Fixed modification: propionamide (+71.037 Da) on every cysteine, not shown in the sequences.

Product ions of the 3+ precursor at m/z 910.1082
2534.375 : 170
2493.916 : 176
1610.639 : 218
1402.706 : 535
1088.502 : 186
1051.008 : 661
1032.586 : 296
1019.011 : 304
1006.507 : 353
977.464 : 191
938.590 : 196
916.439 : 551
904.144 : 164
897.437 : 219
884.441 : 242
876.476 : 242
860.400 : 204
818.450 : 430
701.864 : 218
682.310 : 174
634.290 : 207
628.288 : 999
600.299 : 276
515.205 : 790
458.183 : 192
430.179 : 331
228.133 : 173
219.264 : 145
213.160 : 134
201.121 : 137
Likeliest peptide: [+42.0106]-MFHGIPATPGM[+15.9949]GAPGNKPELYEEVK
Estimated probability: 90%
Could also be: n/a
Calculated mass: 2727.3037 Da
Precursor mass error: -0.3 ppm
Explained intensity: 56%
Bond coverage: 6 of 24
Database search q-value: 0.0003
Precursor neutral mass: 2727.303 Da
Fragment matches: 628.288 b5, 515.205 b4, 1051.008 y20^2, 916.439 y17^2, 1402.706 y12, 1006.507 y8, 1019.011 y20-64^2, 884.441 y17-64^2, 897.437 b8, 701.864 y12^2, 458.183 b3

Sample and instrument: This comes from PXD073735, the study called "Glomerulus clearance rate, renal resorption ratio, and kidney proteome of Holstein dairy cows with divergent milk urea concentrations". The sample analysed here came from Bos taurus. Sample details: strain: German Holstein; material: kidney cortex and medulla; medium: total mixed ration, 15% crude protein. Digestion: trypsin. Data were collected on Q Exactive HF.